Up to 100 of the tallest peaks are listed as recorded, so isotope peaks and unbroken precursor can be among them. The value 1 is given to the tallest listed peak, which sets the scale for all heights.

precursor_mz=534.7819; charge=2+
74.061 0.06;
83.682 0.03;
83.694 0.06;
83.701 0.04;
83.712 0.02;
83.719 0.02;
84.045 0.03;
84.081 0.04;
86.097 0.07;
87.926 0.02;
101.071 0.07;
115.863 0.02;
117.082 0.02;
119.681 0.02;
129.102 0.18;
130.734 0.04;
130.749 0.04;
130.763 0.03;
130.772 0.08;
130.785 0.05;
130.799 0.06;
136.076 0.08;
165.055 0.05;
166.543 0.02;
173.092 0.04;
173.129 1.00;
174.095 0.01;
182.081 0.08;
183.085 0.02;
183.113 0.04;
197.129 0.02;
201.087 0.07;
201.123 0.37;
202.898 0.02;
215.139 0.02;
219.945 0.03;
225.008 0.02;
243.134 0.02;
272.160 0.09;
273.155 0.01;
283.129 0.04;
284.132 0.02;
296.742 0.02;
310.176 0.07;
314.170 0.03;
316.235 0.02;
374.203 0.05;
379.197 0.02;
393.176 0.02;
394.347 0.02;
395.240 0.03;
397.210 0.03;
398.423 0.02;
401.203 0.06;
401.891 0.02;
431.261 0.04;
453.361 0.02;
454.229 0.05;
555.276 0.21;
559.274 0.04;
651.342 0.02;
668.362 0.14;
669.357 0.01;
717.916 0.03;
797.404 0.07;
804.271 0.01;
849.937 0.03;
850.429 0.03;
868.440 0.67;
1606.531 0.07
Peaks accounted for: a_1 74.061; E-H2O immonium 84.045; K-NH3 immonium 84.081; L/I immonium 86.097; Y immonium 136.076; internal-AE-CO 173.092; a_2 173.129; internal-AE-CO 13C 174.095; y_1 182.081; y_1 13C 183.085; b_2-H2O 183.113; internal-IT-H2O 197.129; internal-AE 201.087; b_2 201.123; internal-IT 215.139; internal-EI 243.134; b_3 272.160; internal-GSK 273.155; y_2 310.176; internal-AEI 314.170; internal-TGSK 374.203; y_3-H2O 379.197; y_3 397.210; b_4 401.203; y_4 454.229; y_5 555.276; y_6 668.362; y_7 797.404; y_8-H2O 850.429; y_8 868.440
Best candidate: TVAEITGSKY
Probability: 99%
Modified residues: none
Monoisotopic mass: 1067.5499 Da
Precursor mass error: -0.6 ppm
Precursor neutral mass: 1067.549 Da

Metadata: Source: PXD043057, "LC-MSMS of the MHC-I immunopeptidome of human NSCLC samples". The sample was obtained from Homo sapiens. Prep note: protease digestion skipped. For these measurements the instrument was orbitrap.